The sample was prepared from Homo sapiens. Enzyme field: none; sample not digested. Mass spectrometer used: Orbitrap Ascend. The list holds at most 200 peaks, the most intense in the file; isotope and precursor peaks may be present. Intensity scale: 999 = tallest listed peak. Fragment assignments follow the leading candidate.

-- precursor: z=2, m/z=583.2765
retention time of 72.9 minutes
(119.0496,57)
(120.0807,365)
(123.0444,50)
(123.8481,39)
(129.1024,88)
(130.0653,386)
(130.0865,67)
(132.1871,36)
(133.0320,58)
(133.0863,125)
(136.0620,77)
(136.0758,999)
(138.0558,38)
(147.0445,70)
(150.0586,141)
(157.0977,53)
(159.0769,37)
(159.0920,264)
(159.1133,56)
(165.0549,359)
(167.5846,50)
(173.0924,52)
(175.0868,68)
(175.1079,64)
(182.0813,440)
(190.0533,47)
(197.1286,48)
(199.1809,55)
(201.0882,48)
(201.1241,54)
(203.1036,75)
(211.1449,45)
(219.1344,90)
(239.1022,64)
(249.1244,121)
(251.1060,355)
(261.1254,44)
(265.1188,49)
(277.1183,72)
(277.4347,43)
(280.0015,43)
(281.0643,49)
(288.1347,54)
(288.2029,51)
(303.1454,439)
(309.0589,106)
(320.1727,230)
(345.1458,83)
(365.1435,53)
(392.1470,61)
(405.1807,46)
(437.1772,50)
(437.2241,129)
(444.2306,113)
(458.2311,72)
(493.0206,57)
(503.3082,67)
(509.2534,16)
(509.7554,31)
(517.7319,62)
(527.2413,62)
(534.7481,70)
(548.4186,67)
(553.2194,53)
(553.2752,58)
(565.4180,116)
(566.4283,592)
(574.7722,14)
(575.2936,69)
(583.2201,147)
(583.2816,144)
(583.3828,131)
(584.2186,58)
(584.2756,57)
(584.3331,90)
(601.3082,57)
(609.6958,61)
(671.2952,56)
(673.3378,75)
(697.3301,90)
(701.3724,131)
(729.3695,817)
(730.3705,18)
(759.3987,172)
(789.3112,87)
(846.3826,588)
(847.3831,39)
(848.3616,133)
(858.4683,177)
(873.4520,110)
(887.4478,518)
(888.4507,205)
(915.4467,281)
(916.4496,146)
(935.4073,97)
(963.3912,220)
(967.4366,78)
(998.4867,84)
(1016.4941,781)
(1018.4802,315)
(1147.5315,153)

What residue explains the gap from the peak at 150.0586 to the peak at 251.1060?
The two peaks differ by 101.0474; this matches threonine (T), residue mass 101.0477.

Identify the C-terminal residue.
M = methionine.

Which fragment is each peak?
y1 150.0586
y2 251.1060
y7 846.3826
b2 320.1727
b5 601.3082
b6 729.3695
b7 915.4467
b7^2+ 458.2311
b8 1016.4941
b2-NH3 303.1454
b8-H2O 998.4867
a6 701.3724
a7 887.4478
int(PPSQWT) 697.3301
Y immonium 136.0758
W immonium 159.0920
b6 isotope 730.3705
y7 isotope 847.3831
a7 isotope 888.4507
b7 isotope 916.4496

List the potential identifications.
YRPPSQWTM 99%

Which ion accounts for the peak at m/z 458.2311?
m/z 458.2311, ion b7^2+, the first 7 residues (YRPPSQW), charge 2+.

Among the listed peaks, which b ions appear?
b2, b5, b6, b7 and b8.

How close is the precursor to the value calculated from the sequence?
The deviation from the calculated m/z of 583.2766 is -0.1 ppm.